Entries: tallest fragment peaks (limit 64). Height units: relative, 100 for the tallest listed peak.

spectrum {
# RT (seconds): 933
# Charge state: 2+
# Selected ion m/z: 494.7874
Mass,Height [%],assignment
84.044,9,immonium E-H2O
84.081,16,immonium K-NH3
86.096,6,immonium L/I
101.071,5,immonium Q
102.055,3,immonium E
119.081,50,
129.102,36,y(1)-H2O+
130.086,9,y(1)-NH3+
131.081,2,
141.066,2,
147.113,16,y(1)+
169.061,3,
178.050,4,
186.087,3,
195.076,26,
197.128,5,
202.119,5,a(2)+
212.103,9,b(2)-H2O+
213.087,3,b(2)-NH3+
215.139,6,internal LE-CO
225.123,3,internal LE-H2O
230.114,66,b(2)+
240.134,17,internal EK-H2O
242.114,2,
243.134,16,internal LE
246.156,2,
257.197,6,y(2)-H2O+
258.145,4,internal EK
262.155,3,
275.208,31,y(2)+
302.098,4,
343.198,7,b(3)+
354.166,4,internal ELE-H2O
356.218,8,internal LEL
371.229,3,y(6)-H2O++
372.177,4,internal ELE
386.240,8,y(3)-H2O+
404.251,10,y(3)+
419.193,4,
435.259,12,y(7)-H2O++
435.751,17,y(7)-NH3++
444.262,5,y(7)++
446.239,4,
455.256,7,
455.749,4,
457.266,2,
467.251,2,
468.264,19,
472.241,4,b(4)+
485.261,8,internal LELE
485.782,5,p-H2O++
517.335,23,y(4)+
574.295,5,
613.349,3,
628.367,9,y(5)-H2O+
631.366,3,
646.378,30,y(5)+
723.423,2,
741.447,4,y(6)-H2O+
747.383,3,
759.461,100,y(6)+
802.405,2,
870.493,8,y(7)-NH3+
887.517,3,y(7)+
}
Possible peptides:
1) TQLELEKK (99%)
Calculated mass: 987.5601 Da | Error: +0.2 ppm | Matched intensity: 77% | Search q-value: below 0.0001 | Species: Pisum sativum

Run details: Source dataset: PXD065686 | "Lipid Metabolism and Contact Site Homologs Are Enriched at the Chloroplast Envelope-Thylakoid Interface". Biological source: Lathyrus oleraceus. The sample: material: chloroplast membrane fraction; extract: sucrose gradient membrane fraction, in-gel tryptic digest. Proteins were digested with trypsin. Run on Orbitrap Eclipse.